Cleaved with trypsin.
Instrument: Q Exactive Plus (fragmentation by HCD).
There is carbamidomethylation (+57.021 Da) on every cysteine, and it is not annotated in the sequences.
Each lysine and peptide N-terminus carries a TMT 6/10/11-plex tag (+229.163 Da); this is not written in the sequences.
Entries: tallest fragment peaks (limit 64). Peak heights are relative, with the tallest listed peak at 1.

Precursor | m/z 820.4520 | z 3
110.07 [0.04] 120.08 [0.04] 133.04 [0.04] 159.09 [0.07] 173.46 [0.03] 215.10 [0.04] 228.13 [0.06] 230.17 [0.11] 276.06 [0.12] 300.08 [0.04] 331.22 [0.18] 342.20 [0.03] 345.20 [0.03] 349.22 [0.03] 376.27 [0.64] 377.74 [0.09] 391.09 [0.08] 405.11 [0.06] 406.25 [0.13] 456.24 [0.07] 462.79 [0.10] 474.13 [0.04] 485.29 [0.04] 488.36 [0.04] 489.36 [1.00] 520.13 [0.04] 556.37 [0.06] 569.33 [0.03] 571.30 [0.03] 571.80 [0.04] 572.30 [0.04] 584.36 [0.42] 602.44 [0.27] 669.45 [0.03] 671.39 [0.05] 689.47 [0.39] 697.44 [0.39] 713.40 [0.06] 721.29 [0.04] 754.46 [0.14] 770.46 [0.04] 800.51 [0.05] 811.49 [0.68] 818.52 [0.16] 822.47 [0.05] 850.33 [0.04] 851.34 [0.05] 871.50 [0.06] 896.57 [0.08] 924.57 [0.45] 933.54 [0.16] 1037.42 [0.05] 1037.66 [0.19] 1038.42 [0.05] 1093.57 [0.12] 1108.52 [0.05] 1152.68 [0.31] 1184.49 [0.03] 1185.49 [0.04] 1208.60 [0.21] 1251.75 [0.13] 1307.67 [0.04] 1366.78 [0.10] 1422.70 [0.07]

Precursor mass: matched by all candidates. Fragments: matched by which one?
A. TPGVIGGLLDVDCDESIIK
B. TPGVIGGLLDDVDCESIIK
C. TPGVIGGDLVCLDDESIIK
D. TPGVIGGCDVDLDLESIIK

(A)

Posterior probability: 0.99
Peak annotations: 489.36 (y2); 811.49 (b7); 376.27 (y1); 924.57 (b8); 584.36 (b4); 689.47 (y4); 697.44 (b5); 1152.68 (b10); 602.44 (y3); 1208.60 (y8); 1037.66 (b9); 331.22 (b1); 933.54 (y6); 818.52 (y5); 754.46 (b6); 1251.75 (b11); 1093.57 (y7); 276.06 (int DC); 230.17 (tag ion); 1366.78 (b12); 896.57 (a8); 391.09 (int DCD); 1422.70 (y10); 228.13 (int IGG); 556.37 (a4); 405.11 (int CDE); 800.51 (y5-H2O); 133.04 (imm. C(cam)); 485.29 (b3); 215.10 (int DV); 1307.67 (y9); 520.13 (int DCDE); 669.45 (a5); 342.20 (int LLD)